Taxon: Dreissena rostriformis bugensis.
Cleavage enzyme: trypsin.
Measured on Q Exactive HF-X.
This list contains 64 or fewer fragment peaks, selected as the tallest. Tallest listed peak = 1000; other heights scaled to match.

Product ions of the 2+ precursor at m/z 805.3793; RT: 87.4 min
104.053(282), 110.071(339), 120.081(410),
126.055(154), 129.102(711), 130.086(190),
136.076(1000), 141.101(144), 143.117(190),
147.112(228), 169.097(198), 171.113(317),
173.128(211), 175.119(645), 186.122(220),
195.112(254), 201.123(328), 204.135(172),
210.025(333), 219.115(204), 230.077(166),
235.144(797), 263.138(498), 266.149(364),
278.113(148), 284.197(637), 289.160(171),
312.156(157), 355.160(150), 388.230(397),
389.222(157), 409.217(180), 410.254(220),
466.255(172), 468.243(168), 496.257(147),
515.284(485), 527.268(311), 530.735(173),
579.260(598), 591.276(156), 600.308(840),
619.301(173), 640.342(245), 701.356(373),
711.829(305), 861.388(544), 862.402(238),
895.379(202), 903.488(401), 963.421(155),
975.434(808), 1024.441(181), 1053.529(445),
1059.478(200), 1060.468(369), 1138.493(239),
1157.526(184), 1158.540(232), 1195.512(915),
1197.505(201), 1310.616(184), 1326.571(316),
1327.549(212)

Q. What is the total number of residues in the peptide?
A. Length: 14 residues.

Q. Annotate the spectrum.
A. 104.053 -> M immonium, 136.076 -> Y immonium, 143.117 -> a2, 171.113 -> b2, 175.119 -> y1, 284.197 -> b3, 388.230 -> y3, 600.308 -> y5, 701.356 -> y6, 861.388 -> y7, 975.434 -> y8, 1138.493 -> y9, 1195.512 -> y10

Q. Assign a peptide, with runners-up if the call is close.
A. IGLMGYNC[Carbamidomethyl]TPDNVR - very strong, 99%

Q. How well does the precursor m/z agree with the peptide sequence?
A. Calculated m/z 805.3767 implies an error of +3.2 ppm.

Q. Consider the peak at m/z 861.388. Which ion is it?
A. The m/z 861.388 peak is y7, meaning the last 7 residues (CTPDNVR), charge 1+.